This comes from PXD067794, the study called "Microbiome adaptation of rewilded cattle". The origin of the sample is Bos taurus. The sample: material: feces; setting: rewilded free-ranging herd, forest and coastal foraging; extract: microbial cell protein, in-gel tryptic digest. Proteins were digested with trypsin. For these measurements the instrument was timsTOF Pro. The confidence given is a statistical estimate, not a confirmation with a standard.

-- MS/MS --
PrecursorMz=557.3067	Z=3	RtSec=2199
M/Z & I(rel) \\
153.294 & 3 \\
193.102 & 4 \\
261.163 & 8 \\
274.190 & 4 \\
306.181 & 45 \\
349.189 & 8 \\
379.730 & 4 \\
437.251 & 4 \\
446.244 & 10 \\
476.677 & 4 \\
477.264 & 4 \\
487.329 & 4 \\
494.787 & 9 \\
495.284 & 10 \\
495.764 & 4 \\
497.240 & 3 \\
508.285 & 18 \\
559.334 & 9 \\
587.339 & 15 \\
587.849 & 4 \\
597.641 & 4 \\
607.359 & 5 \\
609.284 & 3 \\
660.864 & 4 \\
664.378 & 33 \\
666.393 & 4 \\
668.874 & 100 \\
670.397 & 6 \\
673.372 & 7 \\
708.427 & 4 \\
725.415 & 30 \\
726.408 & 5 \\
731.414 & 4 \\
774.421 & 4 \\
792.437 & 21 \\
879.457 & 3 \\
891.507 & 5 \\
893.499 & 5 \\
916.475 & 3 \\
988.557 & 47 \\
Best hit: [Carbamidomethyl]-YIYGKPVQGVAYVR
Confidence in the match: 90%
PTMs: carbamidomethylation on the N-terminus | Formula: C79H120N20O20 | Theoretical neutral mass: 1668.8988 Da | Explained intensity: 78% | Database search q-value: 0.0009 | Order not fixed by the main ion series: G4-K5, V13-R14
Interpreted peaks: 274.190 = y2, 437.251 = y3, 508.285 = y4, 607.359 = y5, 664.378 = y6, 792.437 = y7, 891.507 = y8, 988.557 = y9, 494.787 = y9(2+), 587.339 = y11(2+), 668.874 = y12(2+), 725.415 = y13(2+), 497.240 = b3, 306.181 = a2, 349.189 = int. YGK, 446.244 = int. YGKP, 495.284 = y9(2+)+i